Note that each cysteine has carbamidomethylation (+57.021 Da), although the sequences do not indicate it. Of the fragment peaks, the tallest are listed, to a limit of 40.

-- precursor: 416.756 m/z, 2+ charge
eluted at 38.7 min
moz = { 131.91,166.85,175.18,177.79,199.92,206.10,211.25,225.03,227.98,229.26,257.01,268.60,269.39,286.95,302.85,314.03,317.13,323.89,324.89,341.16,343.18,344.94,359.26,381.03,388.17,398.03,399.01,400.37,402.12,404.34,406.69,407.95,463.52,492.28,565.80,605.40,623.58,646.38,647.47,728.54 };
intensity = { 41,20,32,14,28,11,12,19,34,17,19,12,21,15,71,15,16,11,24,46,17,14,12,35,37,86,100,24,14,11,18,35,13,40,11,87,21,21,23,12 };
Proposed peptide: NLLFLGR
Confidence: fairly high
Could also be: none found
Chemical formula: C39H65N11O9
Theoretical neutral mass: 831.4967 Da
Explained intensity: 26%
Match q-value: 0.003
Observed mass: 831.497 Da
Assigned peaks:
| m/z | ion |
|---|---|
| 175.18 | y1 |
| 211.25 | b2-17 |
| 227.98 | b2 |
| 341.16 | b3 |
| 407.95 | parent-18(2+) |
| 492.28 | y4 |
| 605.40 | y5 |

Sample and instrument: Derived from Akkermansia muciniphila ATCC BAA-835. Experimental condition: strain: Muc T (ATCC BAA-835); material: cells; genotype: wild type; medium: basal medium with 0.5% purified mucin; time: 15 h. Proteolytic enzyme: trypsin. Instrument used: LTQ Orbitrap. Fragmentation used: CID. Fragment tolerance: 0.5 m/z.